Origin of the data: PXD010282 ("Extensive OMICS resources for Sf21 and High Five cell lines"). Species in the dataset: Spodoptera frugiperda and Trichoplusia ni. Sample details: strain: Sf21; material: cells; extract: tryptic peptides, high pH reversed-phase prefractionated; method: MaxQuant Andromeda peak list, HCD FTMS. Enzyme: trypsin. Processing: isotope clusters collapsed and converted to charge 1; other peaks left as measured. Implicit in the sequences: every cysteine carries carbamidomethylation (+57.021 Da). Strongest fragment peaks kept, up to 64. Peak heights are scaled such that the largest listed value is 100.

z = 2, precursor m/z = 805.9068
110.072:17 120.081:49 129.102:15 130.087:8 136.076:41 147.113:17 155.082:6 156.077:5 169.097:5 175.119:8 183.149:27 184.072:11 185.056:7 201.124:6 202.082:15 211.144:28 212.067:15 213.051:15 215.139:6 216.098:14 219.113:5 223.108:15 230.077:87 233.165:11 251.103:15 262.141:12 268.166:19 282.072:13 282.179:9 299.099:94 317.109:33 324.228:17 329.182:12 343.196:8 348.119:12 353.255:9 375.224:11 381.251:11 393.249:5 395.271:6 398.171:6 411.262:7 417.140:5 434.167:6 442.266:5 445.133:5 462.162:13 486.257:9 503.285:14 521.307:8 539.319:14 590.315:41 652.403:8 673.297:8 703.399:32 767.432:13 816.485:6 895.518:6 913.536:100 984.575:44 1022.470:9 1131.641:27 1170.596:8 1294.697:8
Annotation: 147.113 is y1 +K, 262.141 is y2 +D, 375.224 is y3 +L, 503.285 is y4 +Q, 590.315 is y5 +S, 703.399 is y6 +L, 816.485 is y7 +I, 913.536 is y8 +P, 984.575 is y9 +A, 1131.641 is y10 +F, 1294.697 is y11 +Y, 230.077 is b2 +ND, 317.109 is b3 +S, 129.102 is y1-H2O, 130.087 is y1-NH3, 486.257 is y4-NH3, 895.518 is y8-H2O, 212.067 is b2-H2O, 213.051 is b2-NH3, 299.099 is b3-H2O, 462.162 is b4-H2O, 202.082 is a2, 169.097 is int AP, 183.149 is int PI-CO, 201.124 is int LS, 211.144 is int PI, 216.098 is int SQ, 219.113 is int FA, 223.108 is int SY-CO, 251.103 is int SY, 282.179 is int API, 324.228 is int PIL, 329.182 is int LSQ, 398.171 is int SYF, 411.262 is int PILS, 442.266 is int ILSQ, 539.319 is int PILSQ, 652.403 is int PILSQL, 120.081 is immonium F, 136.076 is immonium Y
Possible peptides: {"NDSYFAPILSQLDK": "99%"}
Mods: none
Precursor error: +0.2 ppm
Matched intensity: 81%
Bond coverage: 12 of 13
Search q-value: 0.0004
Protein match: Adenylosuccinate lyase (LOC118264822, A0A9R0EGT9)
Taxon: Spodoptera frugiperda
Residues whose order the peaks leave open: N1-D2